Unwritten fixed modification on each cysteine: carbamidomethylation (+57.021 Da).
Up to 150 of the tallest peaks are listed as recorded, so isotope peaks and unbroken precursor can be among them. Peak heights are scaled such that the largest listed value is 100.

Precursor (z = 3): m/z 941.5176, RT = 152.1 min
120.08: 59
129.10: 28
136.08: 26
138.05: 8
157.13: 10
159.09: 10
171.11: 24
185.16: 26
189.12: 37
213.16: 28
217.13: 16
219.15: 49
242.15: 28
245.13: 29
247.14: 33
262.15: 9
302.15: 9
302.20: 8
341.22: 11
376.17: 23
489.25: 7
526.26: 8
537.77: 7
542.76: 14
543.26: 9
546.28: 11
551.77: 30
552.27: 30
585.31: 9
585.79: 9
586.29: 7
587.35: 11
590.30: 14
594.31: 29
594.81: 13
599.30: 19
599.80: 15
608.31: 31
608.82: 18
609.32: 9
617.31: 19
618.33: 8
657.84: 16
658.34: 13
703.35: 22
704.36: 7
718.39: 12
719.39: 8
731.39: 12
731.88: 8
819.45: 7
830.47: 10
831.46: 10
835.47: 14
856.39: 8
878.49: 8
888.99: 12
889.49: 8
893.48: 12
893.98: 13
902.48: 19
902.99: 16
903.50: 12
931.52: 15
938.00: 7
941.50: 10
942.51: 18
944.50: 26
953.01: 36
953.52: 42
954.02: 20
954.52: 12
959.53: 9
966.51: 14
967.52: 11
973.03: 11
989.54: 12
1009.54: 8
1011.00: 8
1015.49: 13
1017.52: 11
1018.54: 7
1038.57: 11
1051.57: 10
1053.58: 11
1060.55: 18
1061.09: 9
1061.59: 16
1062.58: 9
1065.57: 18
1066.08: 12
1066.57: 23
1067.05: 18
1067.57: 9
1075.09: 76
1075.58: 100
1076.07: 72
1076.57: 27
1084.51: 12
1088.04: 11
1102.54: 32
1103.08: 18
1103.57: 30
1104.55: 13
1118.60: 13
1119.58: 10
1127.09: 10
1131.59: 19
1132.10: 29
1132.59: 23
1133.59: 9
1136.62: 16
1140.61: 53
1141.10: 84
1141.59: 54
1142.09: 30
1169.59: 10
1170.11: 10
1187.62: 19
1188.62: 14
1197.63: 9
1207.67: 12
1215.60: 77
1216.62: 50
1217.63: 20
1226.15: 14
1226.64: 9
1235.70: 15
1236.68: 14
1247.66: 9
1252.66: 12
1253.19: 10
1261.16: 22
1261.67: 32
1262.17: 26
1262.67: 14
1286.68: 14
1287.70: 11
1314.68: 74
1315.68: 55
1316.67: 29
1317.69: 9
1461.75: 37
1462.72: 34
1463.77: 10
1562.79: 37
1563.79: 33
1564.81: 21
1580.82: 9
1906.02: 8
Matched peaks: 120.08 = imm F, 171.11 = y2-H2O, 185.16 = IV-CO internal, 189.12 = y2, 213.16 = IV internal, 217.13 = PF-CO internal, 219.15 = a2, 242.15 = LGA internal, 245.13 = PF internal, 247.14 = b2, 302.15 = MLG internal, 302.20 = y3, 341.22 = GALV internal, 376.17 = PFM internal, 489.25 = PFML internal, 542.76 = b10-H2O²⁺, 543.26 = b10-H2O²⁺ M+1, 546.28 = PFMLG internal, 551.77 = b10²⁺, 552.27 = b10²⁺ M+1, 599.30 = b11-H2O²⁺, 599.80 = b11-NH3²⁺, 608.31 = b11²⁺, 608.82 = b11²⁺ M+1, 609.32 = b11²⁺ M+2, 617.31 = PFMLGA internal, 657.84 = b12²⁺, 658.34 = b12²⁺ M+1, 703.35 = b6, 704.36 = b6 M+1, 731.39 = b13²⁺, 893.48 = b16-H2O²⁺, 893.98 = b16-H2O²⁺ M+1, 902.48 = b16²⁺, 944.50 = b17-NH3²⁺, 953.01 = b17²⁺, 1015.49 = b9, 1066.57 = b19-NH3²⁺, 1075.09 = b19²⁺, 1084.51 = b10-H2O, 1102.54 = b10, 1131.59 = b20-H2O²⁺, 1132.10 = b20-NH3²⁺, 1132.59 = b20-NH3²⁺ M+1, 1140.61 = b20²⁺, 1187.62 = a11, 1188.62 = a11 M+1, 1215.60 = b11, 1252.66 = b23-NH3²⁺, 1261.16 = b23²⁺, 1261.67 = b23²⁺ M+1, 1262.17 = b23²⁺ M+2, 1262.67 = b23²⁺ M+3, 1286.68 = a12, 1314.68 = b12, 1315.68 = b12 M+1, 1461.75 = b13, 1562.79 = b14, 1563.79 = b14 M+1
Matches:
1. VFEGNRPTNSIVFTKLTPFMLGALVA - secure, 99%
Mods: none | Molecular formula: C131H208N32O35S | Precursor error: +3.9 ppm | Intensity explained: 50% | Bonds covered: 14 of 25 | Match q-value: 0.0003 | Source protein: Glucose-6-phosphate isomerase (GPI, P06744) | Location: 467-492 | Species: Homo sapiens | Order not shown by the fragments: V1-F2, E3-R6, P7-N9, K15-L16, P18-F19, L21-A23, V25-A26

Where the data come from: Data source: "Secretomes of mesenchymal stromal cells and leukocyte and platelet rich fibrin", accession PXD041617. The sample analysed here came from Homo sapiens. Sample conditions: material: L-PRF conditioned medium; extract: conditioned medium, 3 kDa ultrafiltration. Proteins were cut into peptides with trypsin. Acquired on LTQ Orbitrap Elite with HCD.